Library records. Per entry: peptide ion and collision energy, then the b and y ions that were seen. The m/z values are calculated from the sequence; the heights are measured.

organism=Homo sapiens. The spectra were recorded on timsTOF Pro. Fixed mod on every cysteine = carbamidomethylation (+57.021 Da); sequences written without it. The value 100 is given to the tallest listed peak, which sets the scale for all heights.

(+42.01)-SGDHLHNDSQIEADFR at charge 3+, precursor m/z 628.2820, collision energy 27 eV
m/z 322.187, Int. 29 [y2+]
m/z 345.154, Int. 28 [b6++]
m/z 437.214, Int. 62 [y3+]
m/z 439.157, Int. 42 [b4+]
m/z 439.722, Int. 38 [y7++]
m/z 459.689, Int. 47 [b8++]
m/z 483.238, Int. 67 [y8++]
m/z 503.205, Int. 91 [b9++]
m/z 508.251, Int. 88 [y4+]
m/z 552.241, Int. 33 [b5+]
m/z 567.234, Int. 70 [b10++]
m/z 597.773, Int. 83 [y10++]
m/z 623.776, Int. 53 [b11++]
m/z 637.294, Int. 100 [y5+]
m/z 688.297, Int. 29 [b12++]
m/z 689.300, Int. 51 [b6+]
m/z 750.378, Int. 78 [y6+]
m/z 781.329, Int. 40 [b14++]
m/z 803.343, Int. 67 [b7+]
m/z 878.437, Int. 33 [y7+]
m/z 918.370, Int. 16 [b8+]
m/z 965.469, Int. 25 [y8+]
m/z 1005.402, Int. 44 [b9+]
m/z 1133.461, Int. 70 [b10+]
m/z 1246.545, Int. 45 [b11+]

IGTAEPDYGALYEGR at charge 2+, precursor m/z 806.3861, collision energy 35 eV
m/z 361.183, Int. 84 [y3+]
m/z 472.240, Int. 100 [b5+]
m/z 524.246, Int. 62 [y4+]
m/z 569.293, Int. 44 [b6+]
m/z 637.330, Int. 51 [y5+]
m/z 684.320, Int. 37 [b7+]
m/z 765.389, Int. 35 [y7+]
m/z 928.452, Int. 44 [y8+]
m/z 1043.479, Int. 41 [y9+]
m/z 1088.526, Int. 24 [b11+]
m/z 1140.532, Int. 61 [y10+]
m/z 1269.575, Int. 58 [y11+]
m/z 1340.612, Int. 33 [y12+]

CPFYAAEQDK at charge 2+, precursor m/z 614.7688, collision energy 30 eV
m/z 258.091, Int. 62 [b2+]
m/z 262.140, Int. 26 [y2+]
m/z 390.198, Int. 100 [y3+]
m/z 405.159, Int. 36 [b3+]
m/z 519.241, Int. 73 [y4+]
m/z 568.222, Int. 21 [b4+]
m/z 590.278, Int. 66 [y5+]
m/z 639.260, Int. 52 [b5+]
m/z 661.315, Int. 76 [y6+]
m/z 710.297, Int. 32 [b6+]
m/z 824.378, Int. 64 [y7+]
m/z 839.339, Int. 54 [b7+]
m/z 967.398, Int. 26 [b8+]
m/z 971.447, Int. 70 [y8+]
m/z 1068.500, Int. 24 [y9+]
m/z 1082.425, Int. 26 [b9+]

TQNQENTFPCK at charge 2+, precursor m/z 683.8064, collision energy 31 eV
m/z 404.196, Int. 100 [y3+]
m/z 551.265, Int. 10 [y4+]
m/z 601.258, Int. 47 [b5+]
m/z 652.312, Int. 31 [y5+]
m/z 715.301, Int. 29 [b6+]
m/z 766.355, Int. 39 [y6+]
m/z 895.398, Int. 18 [y7+]
m/z 963.417, Int. 25 [b8+]
m/z 1137.499, Int. 30 [y9+]

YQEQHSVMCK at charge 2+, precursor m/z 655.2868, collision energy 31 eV
m/z 421.172, Int. 84 [b3+]
m/z 537.252, Int. 67 [y4+]
m/z 624.284, Int. 100 [y5+]
m/z 761.343, Int. 43 [y6+]
m/z 1018.444, Int. 43 [y8+]

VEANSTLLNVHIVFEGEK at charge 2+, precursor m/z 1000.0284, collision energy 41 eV
m/z 333.177, Int. 29 [y3+]
m/z 414.198, Int. 100 [b4+]
m/z 462.219, Int. 92 [y4+]
m/z 501.230, Int. 63 [b5+]
m/z 609.288, Int. 23 [y5+]
m/z 708.356, Int. 28 [y6+]
m/z 715.362, Int. 69 [b7+]
m/z 821.440, Int. 59 [y7+]
m/z 828.446, Int. 41 [b8+]
m/z 942.489, Int. 15 [b9+]
m/z 958.499, Int. 33 [y8+]
m/z 1041.557, Int. 41 [b10+]
m/z 1057.568, Int. 42 [y9+]
m/z 1171.611, Int. 6 [y10+]
m/z 1178.616, Int. 36 [b11+]
m/z 1284.695, Int. 32 [y11+]